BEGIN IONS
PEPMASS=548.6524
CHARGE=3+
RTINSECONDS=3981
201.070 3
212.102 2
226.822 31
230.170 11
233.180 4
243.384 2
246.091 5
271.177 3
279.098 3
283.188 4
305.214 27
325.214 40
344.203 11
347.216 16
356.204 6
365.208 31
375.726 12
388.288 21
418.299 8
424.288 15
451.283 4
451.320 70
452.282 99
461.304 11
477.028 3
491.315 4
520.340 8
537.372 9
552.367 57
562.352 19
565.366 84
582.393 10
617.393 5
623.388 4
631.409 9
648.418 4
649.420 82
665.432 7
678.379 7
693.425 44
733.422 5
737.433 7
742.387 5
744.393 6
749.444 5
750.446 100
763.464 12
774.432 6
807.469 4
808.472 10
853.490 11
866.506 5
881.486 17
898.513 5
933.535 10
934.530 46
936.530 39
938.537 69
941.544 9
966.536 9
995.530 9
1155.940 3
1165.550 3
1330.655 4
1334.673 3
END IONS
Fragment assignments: y(1) at 451.320; y(2) at 552.367; y(3) at 649.420; y(3)^2 at 325.214; y(4) at 763.464; b(1) at 452.282; b(2) at 565.366; b(3) at 693.425; b(4) at 750.446; b(5) at 881.486; b(6) at 995.530; y(3)-18 at 631.409; b(4)-17 at 733.422; a(1) at 424.288; a(2) at 537.372; a(3) at 665.432; a(5) at 853.490; internal NP at 212.102; internal MN at 246.091; intact tag at 305.214
Sequences that fit: {"[TMTpro]-FIQGMNPTK[TMTpro]": 0.99}
Molecular formula: C62[13C]14H124N14[15N]4O19S; Theoretical neutral mass: 1642.9362 Da; Error: -0.5 ppm; Share of listed intensity explained: 59%; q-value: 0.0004; Protein's organism: Bdellovibrio bacteriovorus; Order not fixed by the main ion series: none

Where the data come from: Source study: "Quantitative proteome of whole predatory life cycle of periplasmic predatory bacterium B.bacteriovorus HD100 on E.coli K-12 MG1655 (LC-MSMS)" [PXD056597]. The biological material was derived from Bdellovibrio bacteriovorus HD100. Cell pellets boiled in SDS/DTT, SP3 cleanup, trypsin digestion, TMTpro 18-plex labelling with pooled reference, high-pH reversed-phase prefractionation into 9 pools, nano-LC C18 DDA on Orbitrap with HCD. Sample conditions: strain: HD100 and K-12 MG1655; material: cell pellet; genotype: wild type; medium: Ca/HEPES buffer. Protein digestion was performed with trypsin. Acquisition instrument: Orbitrap Fusion Lumos.